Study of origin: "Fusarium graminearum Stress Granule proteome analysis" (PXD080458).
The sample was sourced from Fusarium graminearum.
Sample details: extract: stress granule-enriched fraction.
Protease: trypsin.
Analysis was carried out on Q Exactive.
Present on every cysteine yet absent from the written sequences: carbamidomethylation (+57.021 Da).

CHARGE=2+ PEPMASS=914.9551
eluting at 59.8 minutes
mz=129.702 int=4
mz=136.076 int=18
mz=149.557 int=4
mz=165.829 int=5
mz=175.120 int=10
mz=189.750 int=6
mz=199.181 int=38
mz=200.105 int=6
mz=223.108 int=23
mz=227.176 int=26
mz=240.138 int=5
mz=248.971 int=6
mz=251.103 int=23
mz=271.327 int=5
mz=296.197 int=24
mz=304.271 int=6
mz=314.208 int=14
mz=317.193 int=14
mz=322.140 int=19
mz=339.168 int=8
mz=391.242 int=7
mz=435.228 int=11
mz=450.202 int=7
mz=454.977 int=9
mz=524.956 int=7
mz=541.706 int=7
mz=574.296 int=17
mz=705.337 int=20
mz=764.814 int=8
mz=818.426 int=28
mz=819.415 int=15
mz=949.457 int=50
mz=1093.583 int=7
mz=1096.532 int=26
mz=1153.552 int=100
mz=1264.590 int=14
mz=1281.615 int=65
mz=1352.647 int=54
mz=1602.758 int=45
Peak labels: 175.12: y1 | 317.19: y3 | 574.30: y5 | 705.34: y6 | 818.43: y7 | 949.46: y8 | 1096.53: y9 | 1153.55: y10 | 1281.62: y11 | 1352.65: y12 | 1602.76: y14 | 227.18: b2 | 314.21: b3 | 1264.59: y11-NH3 | 296.20: b3-H2O | 199.18: a2 | 200.11: internal-AQ | 223.11: internal-SY-CO | 251.10: internal-SY | 322.14: internal-SYA | 435.23: internal-ISYA | 450.20: internal-SYAQ | 136.08: Imm-Y
Ranking:
- IISYAQGFMLMQEAAR (confidence 0.99)
Mass error: -3.0 ppm; Cleavages seen: 12 of 15; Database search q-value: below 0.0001; Order not shown by the fragments: Q12-E13